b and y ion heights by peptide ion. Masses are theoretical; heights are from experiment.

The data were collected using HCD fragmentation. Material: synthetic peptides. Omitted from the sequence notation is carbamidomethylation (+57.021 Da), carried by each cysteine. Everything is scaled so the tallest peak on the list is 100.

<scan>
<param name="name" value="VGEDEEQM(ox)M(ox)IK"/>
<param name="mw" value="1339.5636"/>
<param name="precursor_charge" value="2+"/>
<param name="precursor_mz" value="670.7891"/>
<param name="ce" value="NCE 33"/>
<peak_mz>147.113 157.097 260.197 286.140 401.167 407.232 528.223 530.209 554.268 592.744 621.255 659.252 682.326 811.369 934.346 940.411 1055.438 1081.381 1184.481 1241.502</peak_mz>
<intensity>65 100 24 51 41 48 7 10 64 7 15 5 62 86 4 50 90 5 19 61</intensity>
<ion>"y1" "b2" "y2" "b3" "b4" "y3" "y8²⁺" "b5" "y4" "y9²⁺" "y10²⁺" "b6" "y5" "y6" "b8" "y7" "y8" "b9" "y9" "y10"</ion>
</scan>

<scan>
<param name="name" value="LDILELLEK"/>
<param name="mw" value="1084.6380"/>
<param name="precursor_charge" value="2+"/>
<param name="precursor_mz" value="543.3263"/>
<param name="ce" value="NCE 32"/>
<peak_mz>147.113 229.118 276.155 342.202 389.239 429.271 455.286 502.324 584.329 631.366 697.413 744.450 857.534 972.561</peak_mz>
<intensity>9 61 18 23 23 3 2 28 12 67 6 100 73 60</intensity>
<ion>"y1" "b2" "y2" "b3" "y3" "y7²⁺" "b4" "y4" "b5" "y5" "b6" "y6" "y7" "y8"</ion>
</scan>

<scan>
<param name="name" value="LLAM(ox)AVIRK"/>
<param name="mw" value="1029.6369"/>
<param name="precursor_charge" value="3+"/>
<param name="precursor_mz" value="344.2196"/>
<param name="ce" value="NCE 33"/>
<peak_mz>147.113 227.175 258.187 293.705 298.213 303.214 367.223 402.742 416.298 445.248 515.366 586.404 733.439 804.476</peak_mz>
<intensity>14 7 2 3 5 11 14 11 42 2 39 100 12 7</intensity>
<ion>"y1" "b2" "y4²⁺" "y5²⁺" "b3" "y2" "y6²⁺" "y7²⁺" "y3" "b4" "y4" "y5" "y6" "y7"</ion>
</scan>

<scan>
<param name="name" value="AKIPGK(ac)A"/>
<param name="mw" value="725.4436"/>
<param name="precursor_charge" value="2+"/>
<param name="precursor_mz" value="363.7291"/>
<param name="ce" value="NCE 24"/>
<peak_mz>200.139 260.160 313.223 317.182 319.205 328.211 410.276 414.235 467.298 527.319 637.403 655.414</peak_mz>
<intensity>57 17 56 15 13 2 6 100 4 31 19 10</intensity>
<ion>"b2" "y2" "b3" "y3" "b6²⁺" "y6²⁺" "b4" "y4" "b5" "y5" "b6" "y6"</ion>
</scan>

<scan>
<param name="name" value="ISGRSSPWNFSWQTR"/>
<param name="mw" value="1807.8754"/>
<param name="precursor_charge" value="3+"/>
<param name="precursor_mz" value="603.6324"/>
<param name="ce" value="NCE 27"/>
<peak_mz>175.119 201.123 258.145 276.167 294.659 295.656 339.172 343.185 404.225 412.706 414.246 436.225 469.728 493.246 566.780 588.310 590.305 610.296 611.294 677.337 703.336 804.887 824.405 848.403 871.442 938.448 985.485 1124.527 1132.553 1219.585</peak_mz>
<intensity>13 16 2 10 2 4 2 7 38 7 2 12 2 29 23 18 100 9 6 81 1 14 44 42 21 30 27 3 2 3</intensity>
<ion>"y1" "b2" "b3" "y2" "b6²⁺" "y4²⁺" "y5²⁺" "b7²⁺" "y3" "y6²⁺" "b4" "b8²⁺" "y7²⁺" "b9²⁺" "b10²⁺" "b6" "y4" "b11²⁺" "y9²⁺" "y5" "b12²⁺" "y13²⁺" "y6" "y14²⁺" "b8" "y7" "b9" "y8" "b10" "b11"</ion>
</scan>

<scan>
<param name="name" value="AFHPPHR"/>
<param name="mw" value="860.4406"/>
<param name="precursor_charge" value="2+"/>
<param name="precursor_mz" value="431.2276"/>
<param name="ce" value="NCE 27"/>
<peak_mz>175.119 219.113 253.645 312.178 322.175 356.172 395.709 409.231 506.283 643.342 687.336</peak_mz>
<intensity>10 1 11 5 31 35 1 9 100 8 1</intensity>
<ion>"y1" "b2" "y4²⁺" "y2" "y5²⁺" "b3" "y6²⁺" "y3" "y4" "y5" "b6"</ion>
</scan>

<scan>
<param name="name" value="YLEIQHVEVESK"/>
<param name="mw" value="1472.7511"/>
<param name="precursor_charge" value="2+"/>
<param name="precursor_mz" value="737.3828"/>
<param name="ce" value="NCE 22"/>
<peak_mz>147.113 234.145 277.155 363.187 406.197 462.256 519.281 591.298 599.309 647.340 655.851 690.367 784.399 827.426 883.467 955.484 1012.510 1068.568 1111.578 1197.611 1240.621</peak_mz>
<intensity>11 67 40 15 68 13 11 12 100 13 38 14 10 59 11 57 26 44 33 61 68</intensity>
<ion>"y1" "y2" "b2" "y3" "b3" "y4" "b4" "y5" "y10²⁺" "b5" "y11²⁺" "y6" "b6" "y7" "b7" "y8" "b8" "y9" "b9" "y10" "b10"</ion>
</scan>

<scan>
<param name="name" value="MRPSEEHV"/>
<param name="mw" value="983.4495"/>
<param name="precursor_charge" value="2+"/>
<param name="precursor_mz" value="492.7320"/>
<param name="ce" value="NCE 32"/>
<peak_mz>118.086 255.145 288.149 349.161 384.188 434.193 472.234 601.276 697.315 730.319 867.378</peak_mz>
<intensity>2 21 11 4 4 41 2 21 11 100 9</intensity>
<ion>"y1" "y2" "b2" "y6²⁺" "y3" "b7²⁺" "b4" "b5" "y6" "b6" "b7"</ion>
</scan>

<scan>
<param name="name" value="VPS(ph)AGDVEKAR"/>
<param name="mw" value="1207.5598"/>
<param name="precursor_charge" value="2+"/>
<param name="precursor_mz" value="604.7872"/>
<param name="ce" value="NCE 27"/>
<peak_mz>175.119 197.128 246.156 359.198 364.127 374.251 387.709 423.227 435.164 492.185 503.294 555.253 602.362 607.212 706.281 717.389 774.410 845.448 963.418 1012.446 1109.499</peak_mz>
<intensity>11 20 6 2 14 11 3 8 2 2 10 100 26 11 2 8 23 25 4 26 2</intensity>
<ion>"y1" "b2" "y2" "y6²⁺" "b3" "y3" "y7²⁺" "y8²⁺" "b4" "b5" "y4" "y10²⁺" "y5" "b6" "b7" "y6" "y7" "y8" "b9" "y9" "y10"</ion>
</scan>

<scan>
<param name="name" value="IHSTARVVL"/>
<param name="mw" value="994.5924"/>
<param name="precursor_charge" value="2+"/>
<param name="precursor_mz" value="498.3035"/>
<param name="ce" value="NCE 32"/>
<peak_mz>132.102 251.150 333.688 338.182 383.222 432.756 441.761 557.377 658.425 745.457 864.505 882.516</peak_mz>
<intensity>2 38 2 3 2 31 52 3 16 100 1 5</intensity>
<ion>"y1" "b2" "b6²⁺" "b3" "b7²⁺" "b8²⁺" "y8²⁺" "y5" "y6" "y7" "b8" "y8"</ion>
</scan>

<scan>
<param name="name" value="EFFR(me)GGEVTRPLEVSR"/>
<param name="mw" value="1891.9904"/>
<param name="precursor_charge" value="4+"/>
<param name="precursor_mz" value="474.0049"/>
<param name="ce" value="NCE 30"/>
<peak_mz>175.119 262.151 277.118 350.703 361.219 428.754 479.277 490.262 490.611 528.812 539.634 588.657 593.333 621.844 650.354 700.399</peak_mz>
<intensity>8 7 1 2 13 7 90 6 57 79 100 21 24 10 25 19</intensity>
<ion>"y1" "y2" "b2" "y6²⁺" "y3" "y7²⁺" "y8²⁺" "y4" "y13³⁺" "y9²⁺" "y14³⁺" "y15³⁺" "y10²⁺" "y11²⁺" "y12²⁺" "y6"</ion>
</scan>

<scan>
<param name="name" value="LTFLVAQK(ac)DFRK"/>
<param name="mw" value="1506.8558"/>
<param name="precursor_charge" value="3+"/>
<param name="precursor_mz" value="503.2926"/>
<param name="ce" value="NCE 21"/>
<peak_mz>215.139 362.207 432.240 467.759 517.293 573.835 647.369 697.893 934.510</peak_mz>
<intensity>14 1 2 6 17 18 100 32 1</intensity>
<ion>"b2" "b3" "y6²⁺" "y7²⁺" "y8²⁺" "y9²⁺" "y10²⁺" "y11²⁺" "y7"</ion>
</scan>

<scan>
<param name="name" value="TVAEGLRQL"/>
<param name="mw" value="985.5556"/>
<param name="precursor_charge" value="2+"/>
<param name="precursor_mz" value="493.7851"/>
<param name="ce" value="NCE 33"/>
<peak_mz>132.102 201.123 272.160 416.262 529.346 586.367 715.410 727.410 786.447 885.515</peak_mz>
<intensity>1 25 5 3 2 27 21 1 100 2</intensity>
<ion>"y1" "b2" "b3" "y3" "y4" "y5" "y6" "b7" "y7" "y8"</ion>
</scan>